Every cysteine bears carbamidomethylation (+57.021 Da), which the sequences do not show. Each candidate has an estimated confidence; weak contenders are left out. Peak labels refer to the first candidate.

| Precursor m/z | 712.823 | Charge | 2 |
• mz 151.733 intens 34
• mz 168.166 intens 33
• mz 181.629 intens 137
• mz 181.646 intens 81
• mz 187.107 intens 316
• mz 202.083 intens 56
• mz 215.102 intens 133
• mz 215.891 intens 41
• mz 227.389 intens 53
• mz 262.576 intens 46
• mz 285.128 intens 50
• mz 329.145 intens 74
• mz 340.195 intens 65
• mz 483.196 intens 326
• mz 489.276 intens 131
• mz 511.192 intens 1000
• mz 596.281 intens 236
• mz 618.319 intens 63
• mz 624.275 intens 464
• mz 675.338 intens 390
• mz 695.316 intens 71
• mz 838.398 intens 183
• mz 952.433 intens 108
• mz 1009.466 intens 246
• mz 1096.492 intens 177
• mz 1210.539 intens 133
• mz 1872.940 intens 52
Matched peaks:
| m/z | ion |
|---|---|
| 187.107 | a2 |
| 202.083 | int NS |
| 215.102 | b2 |
| 329.145 | b3 |
| 489.276 | y4 |
| 618.319 | y5 |
| 675.338 | y6 |
| 838.398 | y7 |
| 952.433 | y8 |
| 1009.466 | y9 |
| 1096.492 | y10 |
| 1210.539 | y11 |
Top candidate: DVNSGNYGESLNR
Probability correct: 99%
Modified residues: none; Protein: Probable 1,3-beta-glucanosyltransferase GAS3 (GAS3, Q03655); Position in protein: 121-133; Taxon: Saccharomyces cerevisiae; Cleavage: one end was not made by the enzyme; Stretches of unproven order: D1-V2, S10-R13

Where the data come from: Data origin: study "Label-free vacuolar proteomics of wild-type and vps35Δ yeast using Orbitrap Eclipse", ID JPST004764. The sample comes from Saccharomyces cerevisiae. Sample details: strain: BY4741; material: isolated vacuoles; genotype: wild type; time: stationary phase. Proteolytic enzyme: trypsin. The mass spectrometer used was Orbitrap Eclipse, with HCD as the fragmentation method.